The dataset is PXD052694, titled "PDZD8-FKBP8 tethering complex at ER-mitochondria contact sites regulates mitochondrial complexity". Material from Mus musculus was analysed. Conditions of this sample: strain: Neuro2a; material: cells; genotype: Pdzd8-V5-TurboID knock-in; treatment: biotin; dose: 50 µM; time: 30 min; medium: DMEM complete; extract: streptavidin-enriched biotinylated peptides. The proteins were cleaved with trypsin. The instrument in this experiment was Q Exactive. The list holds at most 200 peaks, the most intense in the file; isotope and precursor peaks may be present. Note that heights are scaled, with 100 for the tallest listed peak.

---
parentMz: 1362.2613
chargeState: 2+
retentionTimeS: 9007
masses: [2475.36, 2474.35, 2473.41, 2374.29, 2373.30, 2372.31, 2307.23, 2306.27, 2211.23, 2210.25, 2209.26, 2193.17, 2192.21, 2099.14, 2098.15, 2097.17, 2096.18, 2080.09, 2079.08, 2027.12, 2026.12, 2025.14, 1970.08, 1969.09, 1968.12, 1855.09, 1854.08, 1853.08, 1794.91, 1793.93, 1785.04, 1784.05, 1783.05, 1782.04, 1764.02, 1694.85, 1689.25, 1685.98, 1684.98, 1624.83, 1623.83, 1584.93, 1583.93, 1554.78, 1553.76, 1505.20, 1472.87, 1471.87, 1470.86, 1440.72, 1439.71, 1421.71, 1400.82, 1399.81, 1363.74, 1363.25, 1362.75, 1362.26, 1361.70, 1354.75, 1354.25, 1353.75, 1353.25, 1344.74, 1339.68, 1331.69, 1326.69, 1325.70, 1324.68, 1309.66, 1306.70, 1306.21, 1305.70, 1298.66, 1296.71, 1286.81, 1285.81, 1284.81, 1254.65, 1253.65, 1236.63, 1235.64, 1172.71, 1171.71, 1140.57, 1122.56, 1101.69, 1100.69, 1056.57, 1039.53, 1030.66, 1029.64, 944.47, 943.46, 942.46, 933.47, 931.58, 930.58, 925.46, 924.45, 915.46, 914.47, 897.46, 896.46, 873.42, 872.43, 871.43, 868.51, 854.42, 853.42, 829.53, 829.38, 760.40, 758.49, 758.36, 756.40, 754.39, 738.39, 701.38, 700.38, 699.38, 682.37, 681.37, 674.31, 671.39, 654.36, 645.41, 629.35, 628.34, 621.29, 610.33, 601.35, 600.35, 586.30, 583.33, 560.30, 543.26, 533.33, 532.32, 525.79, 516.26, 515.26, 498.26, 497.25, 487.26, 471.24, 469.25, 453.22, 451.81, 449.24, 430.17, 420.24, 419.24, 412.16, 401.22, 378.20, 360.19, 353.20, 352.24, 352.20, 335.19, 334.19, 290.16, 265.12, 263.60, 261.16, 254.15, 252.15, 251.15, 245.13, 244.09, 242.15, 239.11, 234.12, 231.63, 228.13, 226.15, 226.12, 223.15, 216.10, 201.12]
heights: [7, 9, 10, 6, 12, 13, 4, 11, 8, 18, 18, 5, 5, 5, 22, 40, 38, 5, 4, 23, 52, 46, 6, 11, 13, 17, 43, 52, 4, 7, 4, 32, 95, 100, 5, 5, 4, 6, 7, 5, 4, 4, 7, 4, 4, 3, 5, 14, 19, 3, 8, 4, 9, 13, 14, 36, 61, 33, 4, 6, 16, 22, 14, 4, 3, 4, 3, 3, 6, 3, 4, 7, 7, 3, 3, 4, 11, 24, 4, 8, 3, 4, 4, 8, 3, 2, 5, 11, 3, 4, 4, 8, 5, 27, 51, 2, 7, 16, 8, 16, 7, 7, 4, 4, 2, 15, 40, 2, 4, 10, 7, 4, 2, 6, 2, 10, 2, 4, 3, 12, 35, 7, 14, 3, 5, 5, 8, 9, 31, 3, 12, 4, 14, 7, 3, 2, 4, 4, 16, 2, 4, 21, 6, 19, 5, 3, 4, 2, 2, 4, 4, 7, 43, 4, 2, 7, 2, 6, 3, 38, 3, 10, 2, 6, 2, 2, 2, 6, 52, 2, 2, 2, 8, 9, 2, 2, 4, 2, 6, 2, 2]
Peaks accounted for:
m/z 419.24: y3
m/z 532.32: y4
m/z 645.41: y5
m/z 758.49: y6
m/z 829.53: y7
m/z 930.58: y8
m/z 1029.64: y9
m/z 1100.69: y10
m/z 1171.71: y11
m/z 1284.81: y12
m/z 1399.81: y13
m/z 1470.86: y14
m/z 1583.93: y15
m/z 1684.98: y16
m/z 1782.04: y17
m/z 1853.08: y18
m/z 1968.12: y19
m/z 2025.14: y20
m/z 2096.18: y21
m/z 2209.26: y22
m/z 2372.31: y23
m/z 1305.70: y25^2
m/z 251.15: b2
m/z 352.20: b3
m/z 515.26: b4
m/z 628.34: b5
m/z 699.38: b6
m/z 756.40: b7
m/z 871.43: b8
m/z 942.46: b9
m/z 1039.53: b10
m/z 1140.57: b11
m/z 1253.65: b12
m/z 1324.68: b13
m/z 1439.71: b14
m/z 1623.83: b16
m/z 1694.85: b17
m/z 1793.93: b18
m/z 897.46: b18^2
m/z 2079.08: b21
m/z 2192.21: b22
m/z 1764.02: y17-H2O
m/z 1296.71: y25-H2O^2
m/z 334.19: b3-H2O
m/z 497.25: b4-H2O
m/z 610.33: b5-H2O
m/z 681.37: b6-H2O
m/z 738.39: b7-H2O
m/z 853.42: b8-H2O
m/z 924.45: b9-H2O
m/z 1122.56: b11-H2O
m/z 1235.64: b12-H2O
m/z 1421.71: b14-H2O
m/z 223.15: a2
m/z 487.26: a4
m/z 600.35: a5
m/z 914.47: a9
m/z 1353.25: prec-H2O^2
m/z 1362.26: prec^2
m/z 201.12: internal-VT
m/z 239.11: internal-HT
m/z 242.15: internal-LAG
m/z 244.09: internal-AGD
m/z 245.13: internal-PF
m/z 265.12: internal-TY
m/z 360.19: internal-TYL-H2O
m/z 378.20: internal-TYL
m/z 498.26: internal-PTLAD
m/z 252.15: b2 isotope
m/z 335.19: b3-H2O isotope
m/z 353.20: b3 isotope
m/z 420.24: y3 isotope
m/z 516.26: b4 isotope
m/z 533.33: y4 isotope
m/z 601.35: a5 isotope
m/z 629.35: b5 isotope
m/z 682.37: b6-H2O isotope
m/z 700.38: b6 isotope
m/z 854.42: b8-H2O isotope
m/z 872.43: b8 isotope
m/z 873.42: b8 2nd isotope
m/z 925.46: b9-H2O isotope
m/z 931.58: y8 isotope
m/z 943.46: b9 isotope
m/z 944.47: b9 2nd isotope
m/z 1172.71: y11 isotope
m/z 1254.65: b12 isotope
m/z 1285.81: y12 isotope
m/z 1286.81: y12 2nd isotope
m/z 1306.21: y25^2 isotope
m/z 1353.75: prec-H2O^2 isotope
m/z 1354.25: prec-H2O^2 2nd isotope
m/z 1354.75: prec-H2O^2 3rd isotope
m/z 1400.82: y13 isotope
m/z 1440.72: b14 isotope
m/z 1471.87: y14 isotope
m/z 1472.87: y14 2nd isotope
m/z 1584.93: y15 isotope
m/z 1624.83: b16 isotope
m/z 1685.98: y16 isotope
m/z 1783.05: y17 isotope
m/z 1784.05: y17 2nd isotope
m/z 1854.08: y18 isotope
m/z 1855.09: y18 2nd isotope
m/z 2080.09: b21 isotope
m/z 2097.17: y21 isotope
m/z 2210.25: y22 isotope
m/z 2373.30: y23 isotope
m/z 2374.29: y23 2nd isotope
Proposed peptide: LHTYLAGDAPTLADLAAVTALLLPFR
Est. probability: 99%
Mods: none
Formula: C127H203N31O35
Monoisotopic mass: 2722.5058 Da
Mass error: +0.8 ppm
Share of listed intensity explained: 77%
Backbone bonds with an ion: 23 of 25
Species: Mus musculus
Precursor neutral mass: 2722.508 Da